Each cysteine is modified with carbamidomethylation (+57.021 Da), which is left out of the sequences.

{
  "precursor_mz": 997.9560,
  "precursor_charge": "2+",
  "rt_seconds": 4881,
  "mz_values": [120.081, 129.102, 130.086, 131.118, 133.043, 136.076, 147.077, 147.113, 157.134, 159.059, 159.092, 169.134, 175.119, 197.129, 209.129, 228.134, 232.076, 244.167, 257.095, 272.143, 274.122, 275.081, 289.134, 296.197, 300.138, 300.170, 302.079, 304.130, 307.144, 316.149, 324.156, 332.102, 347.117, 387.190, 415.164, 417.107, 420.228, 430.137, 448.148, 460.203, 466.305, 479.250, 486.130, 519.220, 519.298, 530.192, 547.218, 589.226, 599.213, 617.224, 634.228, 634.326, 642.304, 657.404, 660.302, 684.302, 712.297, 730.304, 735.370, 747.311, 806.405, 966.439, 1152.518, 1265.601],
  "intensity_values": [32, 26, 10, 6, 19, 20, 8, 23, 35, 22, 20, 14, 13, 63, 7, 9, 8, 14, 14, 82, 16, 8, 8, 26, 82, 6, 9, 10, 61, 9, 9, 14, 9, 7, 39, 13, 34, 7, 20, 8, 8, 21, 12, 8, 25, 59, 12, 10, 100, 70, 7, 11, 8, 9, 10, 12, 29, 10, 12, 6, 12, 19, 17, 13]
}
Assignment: (+26)-ICDDSILWCATDVLCK
Confidence in the match: 90%
Monoisotopic mass: 1993.8948 Da
Share of listed intensity explained: 65%
Fragment assignments: 129.10 y(1)-H2O | 130.09 y(1)-NH3 | 133.04 imm(C(cam)) | 147.11 y(1) | 159.09 imm(W) | 232.08 int CA | 272.14 a(2) | 274.12 int LC | 289.13 y(2)-H2O | 300.14 b(2) | 300.17 int LW | 307.14 y(2) | 316.15 int DSI | 347.12 int WC | 387.19 int ATDV | 415.16 b(3) | 420.23 y(3) | 448.15 int CATD | 460.20 int LWC | 519.30 y(4) | 530.19 b(4) | 589.23 a(5) | 599.21 b(5)-H2O | 617.22 b(5) | 634.33 y(5) | 712.30 b(6)-H2O | 730.30 b(6) | 735.37 y(6) | 806.41 y(7) | 966.44 y(8) | 1152.52 y(9) | 1265.60 y(10)

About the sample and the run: The material is from Treponema denticola ATCC 35405. The sample: strain: ATCC 35405. Proteins were subjected to digestion with trypsin. The mass spectrometer used was Q Exactive, with HCD as the fragmentation method.